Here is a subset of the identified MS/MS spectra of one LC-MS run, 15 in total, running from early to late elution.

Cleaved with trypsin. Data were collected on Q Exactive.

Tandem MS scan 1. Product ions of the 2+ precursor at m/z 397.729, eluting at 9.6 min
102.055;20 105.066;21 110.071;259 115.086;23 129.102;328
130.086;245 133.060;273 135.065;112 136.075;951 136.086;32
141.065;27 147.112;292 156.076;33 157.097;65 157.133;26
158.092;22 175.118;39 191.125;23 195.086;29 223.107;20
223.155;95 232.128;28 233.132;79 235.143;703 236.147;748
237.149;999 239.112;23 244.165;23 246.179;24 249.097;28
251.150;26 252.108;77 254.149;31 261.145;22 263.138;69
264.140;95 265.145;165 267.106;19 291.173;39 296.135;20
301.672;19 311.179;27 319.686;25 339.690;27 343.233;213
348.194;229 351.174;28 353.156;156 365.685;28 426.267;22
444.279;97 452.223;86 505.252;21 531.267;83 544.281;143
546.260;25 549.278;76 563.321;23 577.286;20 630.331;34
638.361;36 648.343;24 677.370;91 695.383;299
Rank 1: VGGHTPVK (confidence 99%)
Elemental formula: C35H59N11O10
Share of listed intensity explained: 36%
Cleavages seen: 7 of 7
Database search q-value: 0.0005
Order taken from the database: none
Annotation: 147.112 (y1); 246.179 (y2); 343.233 (y3); 444.279 (y4); 291.173 (y5^2); 638.361 (y6); 319.686 (y6^2); 695.383 (y7); 348.194 (y7^2); 157.097 (b2); 351.174 (b4); 452.223 (b5); 549.278 (b6); 648.343 (b7); 130.086 (y1-NH3); 426.267 (y4-H2O); 677.370 (y7-H2O); 531.267 (b6-H2O); 630.331 (b7-H2O); 129.102 (a2); 252.108 (internal-GGH); 296.135 (internal-GHT); 353.156 (internal-GGHT); 110.071 (imm(H))

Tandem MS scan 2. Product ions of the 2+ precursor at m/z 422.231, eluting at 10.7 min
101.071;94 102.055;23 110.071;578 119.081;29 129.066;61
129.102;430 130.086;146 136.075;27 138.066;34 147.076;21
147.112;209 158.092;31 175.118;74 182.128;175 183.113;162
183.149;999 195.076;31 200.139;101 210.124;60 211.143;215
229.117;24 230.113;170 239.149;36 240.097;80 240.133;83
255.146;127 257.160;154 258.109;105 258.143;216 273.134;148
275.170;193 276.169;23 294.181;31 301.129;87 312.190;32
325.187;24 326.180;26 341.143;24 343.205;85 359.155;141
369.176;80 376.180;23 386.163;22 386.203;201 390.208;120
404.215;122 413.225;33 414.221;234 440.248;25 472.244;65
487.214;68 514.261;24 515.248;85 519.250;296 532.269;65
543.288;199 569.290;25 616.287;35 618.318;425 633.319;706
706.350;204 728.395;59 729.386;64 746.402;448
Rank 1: PLTQEQK (confidence 99%)
Elemental formula: C36H62N10O13
Share of listed intensity explained: 58%
Cleavages seen: 6 of 6
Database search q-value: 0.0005
Order taken from the database: none
Annotation: 147.112 (y1); 275.170 (y2); 404.215 (y3); 532.269 (y4); 633.319 (y5); 746.402 (y6); 211.143 (b2); 312.190 (b3); 440.248 (b4); 569.290 (b5); 129.102 (y1-H2O); 130.086 (y1-NH3); 257.160 (y2-H2O); 258.143 (y2-NH3); 386.203 (y3-H2O); 514.261 (y4-H2O); 515.248 (y4-NH3); 616.287 (y5-NH3); 728.395 (y6-H2O); 294.181 (b3-H2O); 183.149 (a2); 413.225 (parent-H2O^2); 230.113 (internal-TQ); 240.097 (internal-QE-H2O); 258.109 (internal-QE); 341.143 (internal-TQE-H2O); 359.155 (internal-TQE); 386.163 (internal-QEQ); 487.214 (internal-TQEQ); 101.071 (imm(Q)); 102.055 (imm(E))

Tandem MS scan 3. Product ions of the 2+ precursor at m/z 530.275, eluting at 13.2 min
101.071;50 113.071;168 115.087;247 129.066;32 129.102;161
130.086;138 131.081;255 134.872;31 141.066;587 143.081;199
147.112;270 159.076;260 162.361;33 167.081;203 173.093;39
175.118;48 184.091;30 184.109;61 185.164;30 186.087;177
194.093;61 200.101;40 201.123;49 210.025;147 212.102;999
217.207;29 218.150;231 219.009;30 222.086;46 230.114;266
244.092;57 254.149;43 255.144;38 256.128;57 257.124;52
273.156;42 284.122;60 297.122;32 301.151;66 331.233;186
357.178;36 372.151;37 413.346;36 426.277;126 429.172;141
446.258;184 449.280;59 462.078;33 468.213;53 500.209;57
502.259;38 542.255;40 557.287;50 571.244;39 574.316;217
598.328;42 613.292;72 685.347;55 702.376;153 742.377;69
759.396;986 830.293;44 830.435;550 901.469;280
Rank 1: GTAAGQQDIAK (confidence 99%)
Elemental formula: C43H74N14O17
Share of listed intensity explained: 81%
Cleavages seen: 9 of 10
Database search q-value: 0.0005
Order taken from the database: G1-T2
Annotation: 147.112 (y1); 218.150 (y2); 331.233 (y3); 446.258 (y4); 574.316 (y5); 702.376 (y6); 759.396 (y7); 830.435 (y8); 901.469 (y9); 159.076 (b2); 230.114 (b3); 301.151 (b4); 129.102 (y1-H2O); 130.086 (y1-NH3); 201.123 (y2-NH3); 557.287 (y5-NH3); 685.347 (y6-NH3); 742.377 (y7-NH3); 141.066 (b2-H2O); 212.102 (b3-H2O); 468.213 (b6-H2O); 131.081 (a2); 273.156 (a4); 115.087 (internal-AA-CO); 129.066 (internal-AG); 143.081 (internal-AA); 173.093 (internal-TA); 186.087 (internal-GQ); 200.101 (internal-AAG); 244.092 (internal-QD); 257.124 (internal-QQ); 357.178 (internal-QDI); 372.151 (internal-QQD); 429.172 (internal-GQQD); 101.071 (imm(Q))

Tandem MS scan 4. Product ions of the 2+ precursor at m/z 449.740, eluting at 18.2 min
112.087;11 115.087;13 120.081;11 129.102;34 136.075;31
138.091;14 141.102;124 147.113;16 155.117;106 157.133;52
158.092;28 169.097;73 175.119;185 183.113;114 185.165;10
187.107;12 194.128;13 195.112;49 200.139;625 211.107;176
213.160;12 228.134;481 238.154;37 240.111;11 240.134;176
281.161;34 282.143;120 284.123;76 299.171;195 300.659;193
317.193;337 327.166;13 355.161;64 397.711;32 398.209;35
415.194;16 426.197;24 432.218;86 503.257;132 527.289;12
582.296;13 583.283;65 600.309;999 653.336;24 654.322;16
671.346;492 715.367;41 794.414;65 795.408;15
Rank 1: NLAPADAAR (confidence 99%)
Elemental formula: C37H63N13O13
Share of listed intensity explained: 86%
Cleavages seen: 6 of 8
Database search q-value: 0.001
Order taken from the database: N1-L2
Annotation: 175.119 (y1); 317.193 (y3); 432.218 (y4); 503.257 (y5); 600.309 (y6); 300.659 (y6^2); 671.346 (y7); 228.134 (b2); 299.171 (b3); 158.092 (y1-NH3); 415.194 (y4-NH3); 583.283 (y6-NH3); 654.322 (y7-NH3); 211.107 (b2-NH3); 281.161 (b3-H2O); 282.143 (b3-NH3); 200.139 (a2); 141.102 (internal-AP-CO); 169.097 (internal-AP); 240.134 (internal-APA); 284.123 (internal-PAD); 355.161 (internal-APAD); 426.197 (internal-PADAA); 112.087 (imm(R-NH3))

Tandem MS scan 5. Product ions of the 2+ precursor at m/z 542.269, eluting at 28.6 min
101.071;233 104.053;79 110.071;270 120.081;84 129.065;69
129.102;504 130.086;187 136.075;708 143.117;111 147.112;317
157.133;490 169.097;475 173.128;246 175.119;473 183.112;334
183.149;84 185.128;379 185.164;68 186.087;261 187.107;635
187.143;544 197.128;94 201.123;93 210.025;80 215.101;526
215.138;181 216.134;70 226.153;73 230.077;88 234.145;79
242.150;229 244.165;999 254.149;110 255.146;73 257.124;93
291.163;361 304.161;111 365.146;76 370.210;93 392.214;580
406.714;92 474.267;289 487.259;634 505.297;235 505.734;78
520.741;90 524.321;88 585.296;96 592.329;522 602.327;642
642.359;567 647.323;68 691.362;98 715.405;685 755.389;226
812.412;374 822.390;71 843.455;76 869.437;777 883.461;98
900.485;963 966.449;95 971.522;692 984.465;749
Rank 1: VDGGYSLTGSK (confidence 99%)
Elemental formula: C46H74N12O18
Share of listed intensity explained: 38%
Cleavages seen: 10 of 10
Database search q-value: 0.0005
Order taken from the database: none
Annotation: 147.112 (y1); 234.145 (y2); 291.163 (y3); 392.214 (y4); 505.297 (y5); 592.329 (y6); 755.389 (y7); 812.412 (y8); 406.714 (y8^2); 869.437 (y9); 984.465 (y10); 215.101 (b2); 129.102 (y1-H2O); 130.086 (y1-NH3); 216.134 (y2-H2O); 966.449 (y10-H2O); 187.107 (a2); 230.077 (internal-DGG); 365.146 (internal-GGYS); 136.075 (imm(Y))

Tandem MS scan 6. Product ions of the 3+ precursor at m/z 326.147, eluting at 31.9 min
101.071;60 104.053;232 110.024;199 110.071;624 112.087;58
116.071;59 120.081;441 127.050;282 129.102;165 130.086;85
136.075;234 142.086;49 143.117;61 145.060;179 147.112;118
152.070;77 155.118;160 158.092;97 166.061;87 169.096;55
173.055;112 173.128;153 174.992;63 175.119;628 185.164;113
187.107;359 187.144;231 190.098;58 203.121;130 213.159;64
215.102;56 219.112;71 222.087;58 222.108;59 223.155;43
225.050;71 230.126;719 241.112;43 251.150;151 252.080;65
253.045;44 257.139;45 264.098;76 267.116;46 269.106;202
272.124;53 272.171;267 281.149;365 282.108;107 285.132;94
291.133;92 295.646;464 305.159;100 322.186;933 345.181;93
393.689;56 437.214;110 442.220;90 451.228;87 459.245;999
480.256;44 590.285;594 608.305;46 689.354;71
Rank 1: DGDVMHFR (confidence 99%)
Elemental formula: C41H61N13O13S
Share of listed intensity explained: 63%
Cleavages seen: 6 of 7
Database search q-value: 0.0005
Order taken from the database: D1-G2
Annotation: 175.119 (y1); 322.186 (y2); 459.245 (y3); 230.126 (y3^2); 590.285 (y4); 295.646 (y4^2); 689.354 (y5); 345.181 (y5^2); 173.055 (b2); 158.092 (y1-NH3); 305.159 (y2-NH3); 442.220 (y3-NH3); 393.689 (y6-H2O^2); 145.060 (a2); 187.107 (internal-DV-CO); 215.102 (internal-DV); 241.112 (internal-MH-CO); 257.139 (internal-HF-CO); 269.106 (internal-MH); 272.124 (internal-GDV); 285.132 (internal-HF); 104.053 (imm(M)); 110.071 (imm(H)); 112.087 (imm(R-NH3)); 120.081 (imm(F))

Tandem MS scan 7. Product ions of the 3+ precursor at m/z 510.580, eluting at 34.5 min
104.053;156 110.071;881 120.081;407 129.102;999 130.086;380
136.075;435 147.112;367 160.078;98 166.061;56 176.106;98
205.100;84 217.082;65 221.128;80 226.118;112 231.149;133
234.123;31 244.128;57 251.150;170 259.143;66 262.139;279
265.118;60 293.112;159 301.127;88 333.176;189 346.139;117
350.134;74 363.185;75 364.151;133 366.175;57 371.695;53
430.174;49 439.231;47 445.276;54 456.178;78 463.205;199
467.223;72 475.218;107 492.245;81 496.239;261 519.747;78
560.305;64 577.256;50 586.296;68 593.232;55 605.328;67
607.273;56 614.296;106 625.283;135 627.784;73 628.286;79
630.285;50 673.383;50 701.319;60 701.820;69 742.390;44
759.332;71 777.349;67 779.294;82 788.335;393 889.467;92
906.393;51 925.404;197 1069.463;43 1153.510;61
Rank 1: KFTDLHYEYADK (confidence 99%)
Elemental formula: C71H100N16O22
Share of listed intensity explained: 77%
Cleavages seen: 11 of 11
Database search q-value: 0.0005
Order taken from the database: none
Annotation: 147.112 (y1); 262.139 (y2); 333.176 (y3); 496.239 (y4); 625.283 (y5); 925.404 (y7); 463.205 (y7^2); 519.747 (y8^2); 1153.510 (y9); 577.256 (y9^2); 627.784 (y10^2); 701.319 (y11^2); 492.245 (b4); 605.328 (b5); 742.390 (b6); 371.695 (b6^2); 129.102 (y1-H2O); 130.086 (y1-NH3); 244.128 (y2-H2O); 607.273 (y5-H2O); 259.143 (b2-NH3); 475.218 (b4-NH3); 363.185 (b6-NH3^2); 217.082 (internal-TD); 251.150 (internal-LH); 265.118 (internal-YE-CO); 293.112 (internal-YE); 301.127 (internal-HY); 346.139 (internal-FTD-H2O); 350.134 (internal-YAD); 364.151 (internal-FTD); 366.175 (internal-DLH); 430.174 (internal-HYE); 456.178 (internal-YEY); 467.223 (internal-TDLH); 593.232 (internal-HYEY); 110.071 (imm(H)); 120.081 (imm(F)); 136.075 (imm(Y)); 628.286 (y10^2 isotope); 701.820 (y11^2 isotope)

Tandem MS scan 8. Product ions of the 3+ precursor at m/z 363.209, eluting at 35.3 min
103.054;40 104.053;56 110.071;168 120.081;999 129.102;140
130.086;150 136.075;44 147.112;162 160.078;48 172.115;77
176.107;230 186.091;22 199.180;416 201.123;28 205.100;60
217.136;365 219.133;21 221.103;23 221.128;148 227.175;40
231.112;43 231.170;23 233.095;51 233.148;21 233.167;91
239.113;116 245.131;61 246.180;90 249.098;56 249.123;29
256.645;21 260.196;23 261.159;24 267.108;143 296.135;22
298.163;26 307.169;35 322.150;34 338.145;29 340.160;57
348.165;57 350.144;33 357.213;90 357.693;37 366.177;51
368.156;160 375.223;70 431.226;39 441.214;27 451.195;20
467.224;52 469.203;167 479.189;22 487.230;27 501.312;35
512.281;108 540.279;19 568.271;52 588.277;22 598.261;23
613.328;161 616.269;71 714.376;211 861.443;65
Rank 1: LIFTTHEVK (confidence 99%)
Elemental formula: C51H82N12O14
Share of listed intensity explained: 73%
Cleavages seen: 7 of 8
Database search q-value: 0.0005
Order taken from the database: none
Annotation: 147.112 (y1); 246.180 (y2); 375.223 (y3); 512.281 (y4); 256.645 (y4^2); 613.328 (y5); 307.169 (y5^2); 714.376 (y6); 357.693 (y6^2); 861.443 (y7); 431.226 (y7^2); 227.175 (b2); 129.102 (y1-H2O); 130.086 (y1-NH3); 357.213 (y3-H2O); 298.163 (y5-H2O^2); 199.180 (a2); 221.103 (internal-TH-H2O); 221.128 (internal-FT-CO); 231.112 (internal-FT-H2O); 239.113 (internal-TH); 249.098 (internal-HE-H2O); 249.123 (internal-FT); 261.159 (internal-IF); 267.108 (internal-HE); 322.150 (internal-TTH-H2O); 340.160 (internal-TTH); 348.165 (internal-HEV-H2O); 350.144 (internal-THE-H2O); 366.177 (internal-HEV); 368.156 (internal-THE); 467.224 (internal-THEV); 469.203 (internal-TTHE); 487.230 (internal-FTTH); 110.071 (imm(H)); 120.081 (imm(F))

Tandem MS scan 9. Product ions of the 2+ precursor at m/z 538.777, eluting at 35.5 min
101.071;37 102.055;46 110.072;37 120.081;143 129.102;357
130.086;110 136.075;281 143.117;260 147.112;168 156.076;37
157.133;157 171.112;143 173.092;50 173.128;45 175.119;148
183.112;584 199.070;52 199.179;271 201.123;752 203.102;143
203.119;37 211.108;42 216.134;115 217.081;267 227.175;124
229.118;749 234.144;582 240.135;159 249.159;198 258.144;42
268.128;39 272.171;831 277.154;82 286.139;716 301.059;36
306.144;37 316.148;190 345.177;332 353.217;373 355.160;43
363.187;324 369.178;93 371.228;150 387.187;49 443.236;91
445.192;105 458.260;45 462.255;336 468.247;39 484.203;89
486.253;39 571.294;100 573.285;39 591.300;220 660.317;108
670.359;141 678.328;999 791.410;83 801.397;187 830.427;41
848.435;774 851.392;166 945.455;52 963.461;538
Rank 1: LDGLSEVESK (confidence 99%)
Elemental formula: C45H77N11O19
Share of listed intensity explained: 64%
Cleavages seen: 9 of 9
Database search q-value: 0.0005
Order taken from the database: none
Annotation: 147.112 (y1); 234.144 (y2); 363.187 (y3); 462.255 (y4); 591.300 (y5); 678.328 (y6); 791.410 (y7); 848.435 (y8); 963.461 (y9); 229.118 (b2); 286.139 (b3); 486.253 (b5); 129.102 (y1-H2O); 130.086 (y1-NH3); 216.134 (y2-H2O); 345.177 (y3-H2O); 573.285 (y5-H2O); 660.317 (y6-H2O); 830.427 (y8-H2O); 945.455 (y9-H2O); 211.108 (b2-H2O); 268.128 (b3-H2O); 468.247 (b5-H2O); 201.123 (a2); 258.144 (a3); 458.260 (a5); 143.117 (internal-GL-CO); 171.112 (internal-GL); 199.070 (internal-SE-H2O); 217.081 (internal-SE); 316.148 (internal-SEV); 387.187 (internal-GLSE); 445.192 (internal-SEVE); 102.055 (imm(E))

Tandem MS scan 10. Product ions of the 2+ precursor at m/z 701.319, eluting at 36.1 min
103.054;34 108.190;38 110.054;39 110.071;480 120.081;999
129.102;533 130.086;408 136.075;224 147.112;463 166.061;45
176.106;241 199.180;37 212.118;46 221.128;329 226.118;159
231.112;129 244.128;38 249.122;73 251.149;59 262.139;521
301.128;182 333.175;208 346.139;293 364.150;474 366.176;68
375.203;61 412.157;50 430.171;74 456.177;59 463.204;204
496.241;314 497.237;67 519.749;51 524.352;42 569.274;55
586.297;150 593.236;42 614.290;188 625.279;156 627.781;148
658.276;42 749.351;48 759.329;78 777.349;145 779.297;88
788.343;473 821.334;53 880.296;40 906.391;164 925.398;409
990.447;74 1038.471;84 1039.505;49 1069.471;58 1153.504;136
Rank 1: FTDLHYEYADK (confidence 99%)
Elemental formula: C65H88N14O21
Share of listed intensity explained: 86%
Cleavages seen: 10 of 10
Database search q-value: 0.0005
Order taken from the database: none
Annotation: 147.112 (y1); 262.139 (y2); 333.175 (y3); 496.241 (y4); 625.279 (y5); 788.343 (y6); 925.398 (y7); 463.204 (y7^2); 1038.471 (y8); 519.749 (y8^2); 1153.504 (y9); 627.781 (y10^2); 249.122 (b2); 364.150 (b3); 614.290 (b5); 777.349 (b6); 906.391 (b7); 1069.471 (b8); 129.102 (y1-H2O); 130.086 (y1-NH3); 244.128 (y2-H2O); 231.112 (b2-H2O); 346.139 (b3-H2O); 221.128 (a2); 586.297 (a5); 251.149 (internal-LH); 301.128 (internal-HY); 366.176 (internal-DLH); 412.157 (internal-HYE-H2O); 430.171 (internal-HYE); 456.177 (internal-YEY); 593.236 (internal-HYEY); 110.071 (imm(H)); 120.081 (imm(F)); 136.075 (imm(Y))

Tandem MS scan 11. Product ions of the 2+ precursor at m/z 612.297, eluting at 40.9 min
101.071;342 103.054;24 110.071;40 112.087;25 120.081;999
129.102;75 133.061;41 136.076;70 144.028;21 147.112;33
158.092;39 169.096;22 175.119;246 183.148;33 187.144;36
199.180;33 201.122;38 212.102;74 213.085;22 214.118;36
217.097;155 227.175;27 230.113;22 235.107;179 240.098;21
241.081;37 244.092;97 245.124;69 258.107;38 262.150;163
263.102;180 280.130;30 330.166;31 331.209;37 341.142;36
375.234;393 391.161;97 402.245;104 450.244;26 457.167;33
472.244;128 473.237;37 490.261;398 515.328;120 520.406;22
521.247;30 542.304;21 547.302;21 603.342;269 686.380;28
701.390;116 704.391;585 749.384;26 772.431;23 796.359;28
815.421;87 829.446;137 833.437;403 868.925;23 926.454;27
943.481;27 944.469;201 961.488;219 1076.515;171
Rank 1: FDQETIDISR (confidence 99%)
Elemental formula: C52H82N14O20
Share of listed intensity explained: 75%
Cleavages seen: 9 of 9
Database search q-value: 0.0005
Order taken from the database: none
Annotation: 175.119 (y1); 262.150 (y2); 375.234 (y3); 490.261 (y4); 603.342 (y5); 704.391 (y6); 833.437 (y7); 961.488 (y8); 1076.515 (y9); 263.102 (b2); 391.161 (b3); 158.092 (y1-NH3); 245.124 (y2-NH3); 473.237 (y4-NH3); 686.380 (y6-H2O); 815.421 (y7-H2O); 943.481 (y8-H2O); 944.469 (y8-NH3); 235.107 (a2); 201.122 (internal-IS); 230.113 (internal-QE-CO); 240.098 (internal-QE-H2O); 244.092 (internal-DQ); 258.107 (internal-QE); 330.166 (internal-TID); 101.071 (imm(Q)); 112.087 (imm(R-NH3)); 120.081 (imm(F))

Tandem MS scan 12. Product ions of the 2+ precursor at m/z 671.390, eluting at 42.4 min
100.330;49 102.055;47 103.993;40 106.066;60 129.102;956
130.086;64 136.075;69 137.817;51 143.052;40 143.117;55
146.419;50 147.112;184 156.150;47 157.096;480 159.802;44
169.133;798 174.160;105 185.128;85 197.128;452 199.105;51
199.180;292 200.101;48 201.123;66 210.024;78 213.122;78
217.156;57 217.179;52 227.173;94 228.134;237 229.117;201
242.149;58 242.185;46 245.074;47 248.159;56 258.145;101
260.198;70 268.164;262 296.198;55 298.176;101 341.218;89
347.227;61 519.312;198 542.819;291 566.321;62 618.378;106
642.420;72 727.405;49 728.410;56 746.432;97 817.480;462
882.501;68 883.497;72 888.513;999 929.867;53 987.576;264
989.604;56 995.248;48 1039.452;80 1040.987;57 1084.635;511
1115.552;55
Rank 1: GVTPVAAQVTGTIK (confidence 99%)
Elemental formula: C59H104N16O19
Share of listed intensity explained: 72%
Cleavages seen: 10 of 13
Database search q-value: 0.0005
Order taken from the database: G1-V2, T10-T12
Annotation: 147.112 (y1); 260.198 (y2); 519.312 (y5); 618.378 (y6); 746.432 (y7); 817.480 (y8); 888.513 (y9); 987.576 (y10); 1084.635 (y11); 542.819 (y11^2); 157.096 (b2); 258.145 (b3); 130.086 (y1-NH3); 242.185 (y2-H2O); 129.102 (a2); 169.133 (internal-PV-CO); 197.128 (internal-PV); 199.105 (internal-TP); 200.101 (internal-AQ); 201.123 (internal-VT); 228.134 (internal-QV); 242.149 (internal-VAA); 268.164 (internal-PVA); 298.176 (internal-VTP)

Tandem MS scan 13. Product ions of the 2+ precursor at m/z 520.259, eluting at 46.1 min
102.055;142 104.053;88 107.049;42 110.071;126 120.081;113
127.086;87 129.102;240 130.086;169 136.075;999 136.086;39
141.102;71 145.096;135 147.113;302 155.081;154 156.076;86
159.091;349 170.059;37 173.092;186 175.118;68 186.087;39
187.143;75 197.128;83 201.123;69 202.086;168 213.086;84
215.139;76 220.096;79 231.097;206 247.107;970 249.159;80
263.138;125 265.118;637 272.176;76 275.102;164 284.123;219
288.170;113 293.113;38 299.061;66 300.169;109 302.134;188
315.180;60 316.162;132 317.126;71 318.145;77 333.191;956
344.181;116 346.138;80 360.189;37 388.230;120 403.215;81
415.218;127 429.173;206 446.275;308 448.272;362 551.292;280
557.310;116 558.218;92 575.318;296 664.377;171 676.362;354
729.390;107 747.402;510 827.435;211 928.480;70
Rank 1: EYATEIWK (confidence 99%)
Elemental formula: C49H70N10O15
Share of listed intensity explained: 63%
Cleavages seen: 6 of 7
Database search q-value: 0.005
Order taken from the database: E1-Y2
Annotation: 147.113 (y1); 333.191 (y2); 446.275 (y3); 575.318 (y4); 676.362 (y5); 747.402 (y6); 293.113 (b2); 129.102 (y1-H2O); 130.086 (y1-NH3); 315.180 (y2-H2O); 316.162 (y2-NH3); 557.310 (y4-H2O); 729.390 (y6-H2O); 275.102 (b2-H2O); 346.138 (b3-H2O); 102.055 (a1); 265.118 (a2); 145.096 (internal-AT-CO); 155.081 (internal-AT-H2O); 173.092 (internal-AT); 213.086 (internal-TE-H2O); 231.097 (internal-TE); 272.176 (internal-IW-CO); 284.123 (internal-ATE-H2O); 300.169 (internal-IW); 302.134 (internal-ATE); 344.181 (internal-TEI); 415.218 (internal-ATEI); 136.075 (imm(Y)); 159.091 (imm(W))

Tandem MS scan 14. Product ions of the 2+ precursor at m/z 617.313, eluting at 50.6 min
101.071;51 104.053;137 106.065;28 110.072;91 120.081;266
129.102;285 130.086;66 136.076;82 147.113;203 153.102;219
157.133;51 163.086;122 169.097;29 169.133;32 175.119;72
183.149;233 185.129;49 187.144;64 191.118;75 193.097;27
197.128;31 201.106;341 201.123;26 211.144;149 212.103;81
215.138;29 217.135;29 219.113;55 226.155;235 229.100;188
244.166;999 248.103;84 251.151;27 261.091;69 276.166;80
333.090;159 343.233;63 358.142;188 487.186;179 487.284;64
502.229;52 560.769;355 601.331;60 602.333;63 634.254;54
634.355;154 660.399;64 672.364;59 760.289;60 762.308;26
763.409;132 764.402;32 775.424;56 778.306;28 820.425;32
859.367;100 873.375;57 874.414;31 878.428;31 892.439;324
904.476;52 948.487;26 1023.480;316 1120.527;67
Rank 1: LPMEEFGSVPK (confidence 99%)
Elemental formula: C56H88N12O17S
Share of listed intensity explained: 68%
Cleavages seen: 8 of 10
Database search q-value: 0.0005
Order taken from the database: G7-S8
Annotation: 147.113 (y1); 244.166 (y2); 343.233 (y3); 487.284 (y5); 634.355 (y6); 892.439 (y8); 1023.480 (y9); 1120.527 (y10); 560.769 (y10^2); 211.144 (b2); 129.102 (y1-H2O); 130.086 (y1-NH3); 226.155 (y2-H2O); 873.375 (b8-H2O); 183.149 (a2); 169.133 (internal-VP-CO); 197.128 (internal-VP); 201.106 (internal-PM-CO); 229.100 (internal-PM); 261.091 (internal-ME); 358.142 (internal-PME); 487.186 (internal-PMEE); 634.254 (internal-PMEEF); 104.053 (imm(M)); 120.081 (imm(F))

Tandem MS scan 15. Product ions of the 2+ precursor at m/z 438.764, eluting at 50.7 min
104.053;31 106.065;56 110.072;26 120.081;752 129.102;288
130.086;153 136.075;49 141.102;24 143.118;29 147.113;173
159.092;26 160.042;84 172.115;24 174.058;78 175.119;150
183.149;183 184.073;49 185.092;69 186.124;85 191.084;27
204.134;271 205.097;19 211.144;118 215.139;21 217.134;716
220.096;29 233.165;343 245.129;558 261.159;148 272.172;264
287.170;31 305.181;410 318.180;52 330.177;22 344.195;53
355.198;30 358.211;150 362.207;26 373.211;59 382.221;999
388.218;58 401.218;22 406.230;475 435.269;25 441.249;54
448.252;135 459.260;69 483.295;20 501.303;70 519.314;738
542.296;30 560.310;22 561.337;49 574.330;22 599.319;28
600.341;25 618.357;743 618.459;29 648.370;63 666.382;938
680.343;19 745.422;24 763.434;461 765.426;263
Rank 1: IPFLTTGK (confidence 99%)
Elemental formula: C42H69N9O11
Share of listed intensity explained: 76%
Cleavages seen: 7 of 7
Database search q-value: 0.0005
Order taken from the database: none
Annotation: 147.113 (y1); 204.134 (y2); 305.181 (y3); 406.230 (y4); 519.314 (y5); 666.382 (y6); 763.434 (y7); 382.221 (y7^2); 211.144 (b2); 358.211 (b3); 129.102 (y1-H2O); 130.086 (y1-NH3); 186.124 (y2-H2O); 287.170 (y3-H2O); 388.218 (y4-H2O); 501.303 (y5-H2O); 648.370 (y6-H2O); 745.422 (y7-H2O); 183.149 (a2); 215.139 (internal-LT); 217.134 (internal-PF-CO); 233.165 (internal-FL-CO); 245.129 (internal-PF); 261.159 (internal-FL); 344.195 (internal-FLT-H2O); 362.207 (internal-FLT); 373.211 (internal-LTTG); 459.260 (internal-PFLT); 560.310 (internal-PFLTT); 120.081 (imm(F))